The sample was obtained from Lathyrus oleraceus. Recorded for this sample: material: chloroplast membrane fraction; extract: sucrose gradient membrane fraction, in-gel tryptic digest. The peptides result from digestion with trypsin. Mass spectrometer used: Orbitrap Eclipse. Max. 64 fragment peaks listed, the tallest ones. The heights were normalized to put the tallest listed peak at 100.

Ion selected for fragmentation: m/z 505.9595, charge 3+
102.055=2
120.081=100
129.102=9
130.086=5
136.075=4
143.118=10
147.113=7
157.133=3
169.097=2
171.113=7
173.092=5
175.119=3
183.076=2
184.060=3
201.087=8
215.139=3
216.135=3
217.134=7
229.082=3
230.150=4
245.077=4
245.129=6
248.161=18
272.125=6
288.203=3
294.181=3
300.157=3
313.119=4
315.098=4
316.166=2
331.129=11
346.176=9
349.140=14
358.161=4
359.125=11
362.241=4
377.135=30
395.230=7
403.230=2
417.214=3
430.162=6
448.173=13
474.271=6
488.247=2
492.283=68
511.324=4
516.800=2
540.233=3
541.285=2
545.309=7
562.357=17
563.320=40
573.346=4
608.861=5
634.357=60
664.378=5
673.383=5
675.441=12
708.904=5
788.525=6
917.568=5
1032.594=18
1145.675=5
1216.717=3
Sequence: VAEAIDELISLSKK (99%)
Mods: none | Monoisotopic mass: 1514.8556 Da | Share of listed intensity explained: 22% | Cleavages seen: 11 of 13 | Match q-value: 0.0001 | Protein: Plastid-lipid-associated protein 12 (KIW84_066462, A0A9D5A8M4) | Precursor neutral mass: 1514.857 Da | Order not fixed by the main ion series: S10-L11, S12-K13
Identified fragments:
  147.113 y1 +K
  362.241 y3 +SK
  562.357 y5 +SL
  675.441 y6 +I
  788.525 y7 +L
  917.568 y8 +E
  1032.594 y9 +D
  516.800 y9++
  1145.675 y10 +I
  573.346 y10++
  1216.717 y11 +A
  608.861 y11++
  673.383 y12++ +E
  708.904 y13++ +A
  171.113 b2 +VA
  300.157 b3 +E
  129.102 y1-H2O
  130.086 y1-NH3
  664.378 y12-H2O++
  143.118 a2
  102.055 Imm-E